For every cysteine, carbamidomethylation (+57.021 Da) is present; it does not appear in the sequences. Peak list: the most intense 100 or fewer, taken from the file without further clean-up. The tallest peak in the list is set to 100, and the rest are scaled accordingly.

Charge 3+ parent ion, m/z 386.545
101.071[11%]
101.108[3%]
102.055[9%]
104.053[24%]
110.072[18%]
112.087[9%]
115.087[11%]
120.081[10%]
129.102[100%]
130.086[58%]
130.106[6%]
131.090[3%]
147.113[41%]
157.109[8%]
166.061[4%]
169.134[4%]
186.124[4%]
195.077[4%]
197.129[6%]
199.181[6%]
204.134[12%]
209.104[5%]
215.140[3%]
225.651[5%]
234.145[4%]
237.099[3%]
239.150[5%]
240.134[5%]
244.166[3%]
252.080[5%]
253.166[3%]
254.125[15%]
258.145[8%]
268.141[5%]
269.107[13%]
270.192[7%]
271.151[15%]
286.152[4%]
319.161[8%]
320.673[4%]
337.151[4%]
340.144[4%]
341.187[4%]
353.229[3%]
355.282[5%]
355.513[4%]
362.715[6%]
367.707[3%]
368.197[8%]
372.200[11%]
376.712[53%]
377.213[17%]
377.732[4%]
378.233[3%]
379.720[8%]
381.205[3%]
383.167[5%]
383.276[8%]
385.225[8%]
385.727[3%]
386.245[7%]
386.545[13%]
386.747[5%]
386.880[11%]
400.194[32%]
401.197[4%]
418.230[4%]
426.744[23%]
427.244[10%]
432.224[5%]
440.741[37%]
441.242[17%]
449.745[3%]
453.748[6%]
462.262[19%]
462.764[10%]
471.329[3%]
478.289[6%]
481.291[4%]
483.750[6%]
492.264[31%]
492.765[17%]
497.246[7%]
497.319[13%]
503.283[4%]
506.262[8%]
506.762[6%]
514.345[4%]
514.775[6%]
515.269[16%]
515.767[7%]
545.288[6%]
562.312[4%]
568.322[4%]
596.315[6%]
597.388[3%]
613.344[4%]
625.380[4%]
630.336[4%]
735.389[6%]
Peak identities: 101.071 = Q immonium; 101.108 = K immonium; 102.055 = E immonium; 104.053 = M immonium; 112.087 = R-NH3 immonium; 129.102 = y1-H2O; 130.086 = y1-NH3; 130.106 = y1-H2O isotope; 131.090 = y1-NH3 isotope; 147.113 = y1; 254.125 = b2-NH3; 271.151 = b2; 353.229 = int(PVR); 367.707 = b6-H2O 2+; 368.197 = b6-NH3 2+; 372.200 = a3; 376.712 = b6 2+; 377.213 = b6 2+ isotope; 379.720 = y6 2+; 383.167 = b3-NH3; 386.545 = prec 3+; 386.880 = prec 3+ isotope; 400.194 = b3; 401.197 = b3 isotope; 432.224 = b7-NH3 2+; 440.741 = b7 2+; 441.242 = b7 2+ isotope; 481.291 = int(PVRQ); 497.246 = b4; 506.262 = b8 2+; 506.762 = b8 2+ isotope; 545.288 = y4-NH3; 562.312 = y4; 568.322 = a5; 596.315 = b5; 735.389 = b6-NH3
First choice: NREPVRQMK [99%]
Chemical formula: C47H84N18O14S | Calculated mass: 1156.6135 Da | Explained intensity: 56% | Bond coverage: 7 of 8 | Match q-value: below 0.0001 | Measured neutral mass: 1156.613 Da

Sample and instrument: Sample: Mus musculus. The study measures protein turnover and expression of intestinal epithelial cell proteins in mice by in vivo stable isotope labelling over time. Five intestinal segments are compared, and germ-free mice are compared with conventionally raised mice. Recorded for this sample: fraction: SAX fraction pH 11. Proteolysis: trypsin. Fragmentation was carried out by HCD.